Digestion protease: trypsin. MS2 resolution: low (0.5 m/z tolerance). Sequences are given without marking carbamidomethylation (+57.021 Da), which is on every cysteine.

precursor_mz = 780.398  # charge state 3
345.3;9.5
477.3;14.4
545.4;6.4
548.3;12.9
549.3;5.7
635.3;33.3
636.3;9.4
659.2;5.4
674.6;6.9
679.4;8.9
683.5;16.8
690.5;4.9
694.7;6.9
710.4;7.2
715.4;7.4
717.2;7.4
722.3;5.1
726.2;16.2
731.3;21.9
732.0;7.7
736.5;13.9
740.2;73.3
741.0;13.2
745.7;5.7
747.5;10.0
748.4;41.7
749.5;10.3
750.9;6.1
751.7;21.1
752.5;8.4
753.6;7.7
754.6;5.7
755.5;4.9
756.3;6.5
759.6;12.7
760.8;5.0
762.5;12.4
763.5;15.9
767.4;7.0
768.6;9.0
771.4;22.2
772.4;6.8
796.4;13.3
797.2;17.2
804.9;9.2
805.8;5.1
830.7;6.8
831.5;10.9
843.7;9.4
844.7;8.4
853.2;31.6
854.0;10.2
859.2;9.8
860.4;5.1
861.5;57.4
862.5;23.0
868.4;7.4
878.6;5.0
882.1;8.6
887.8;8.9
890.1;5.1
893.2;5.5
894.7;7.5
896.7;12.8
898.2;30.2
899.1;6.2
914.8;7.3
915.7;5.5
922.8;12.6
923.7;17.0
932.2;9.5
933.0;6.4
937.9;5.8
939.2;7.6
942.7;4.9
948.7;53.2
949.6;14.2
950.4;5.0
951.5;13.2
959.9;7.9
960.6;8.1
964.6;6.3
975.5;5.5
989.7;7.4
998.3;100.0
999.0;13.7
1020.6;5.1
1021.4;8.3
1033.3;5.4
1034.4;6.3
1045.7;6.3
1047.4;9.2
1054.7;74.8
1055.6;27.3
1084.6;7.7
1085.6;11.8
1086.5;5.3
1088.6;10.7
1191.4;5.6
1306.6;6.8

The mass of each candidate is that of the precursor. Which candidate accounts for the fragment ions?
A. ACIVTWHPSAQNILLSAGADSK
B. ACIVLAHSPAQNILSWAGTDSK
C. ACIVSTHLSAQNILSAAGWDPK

The answer is A.

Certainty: very high
Marked peaks:
| m/z | ion |
|---|---|
| 998.3 | y19++ |
| 1054.7 | y20++ |
| 740.2 | b13++ |
| 861.5 | y9+ |
| 948.7 | y18++ |
| 748.4 | y8+ |
| 635.3 | y7+ |
| 853.2 | b15++ |
| 898.2 | y17++ |
| 862.5 | y9+ M+1 |
| 683.5 | b12++ |
| 477.3 | y5+ |
| 736.5 | y15++ |
| 951.5 | b18-H2O++ |
| 548.3 | y6+ |
| 896.7 | b16++ |
| 1088.6 | y11+ |
| 749.5 | y8+ M+1 |
| 345.3 | b3+ |
| 932.2 | b17++ |
| 636.3 | y7+ M+1 |
| 804.9 | y16++ |
| 960.6 | b18++ |
| 868.4 | b7+ |
| 545.4 | b5+ |
| 549.3 | y6+ M+1 |